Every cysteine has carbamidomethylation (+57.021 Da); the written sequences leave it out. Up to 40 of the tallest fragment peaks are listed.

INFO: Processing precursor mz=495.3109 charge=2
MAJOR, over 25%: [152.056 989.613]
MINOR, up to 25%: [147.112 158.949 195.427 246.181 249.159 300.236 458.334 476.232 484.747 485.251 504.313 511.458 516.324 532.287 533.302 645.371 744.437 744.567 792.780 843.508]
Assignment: RIFDLVVK
Certainty: secure, 98%
Alternatives: none in contention
Molecular formula: C47H80N12O11; Calculated monoisotopic mass: 988.6070 Da; Precursor error: +0.3 ppm; Intensity explained: 72%; Backbone bonds with an ion: 4 of 7; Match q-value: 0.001; Taxon: Caenorhabditis elegans; Neutral mass: 988.607 Da; Stretches of unproven order: R1-D4
Matched peaks: {"147.112": "y1", "246.181": "y2", "458.334": "y4", "532.287": "b4", "645.371": "b5", "744.437": "b6", "843.508": "b7", "989.613": "parent"}

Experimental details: The sample was obtained from Caenorhabditis elegans. Sample conditions: material: whole worm lysate, RNA bait pulldown; time: gravid adult; medium: NGM plates with E. coli HB101. The protease here was trypsin. Instrument | Q Exactive. The software merged each recognised isotope cluster into one peak at charge 1.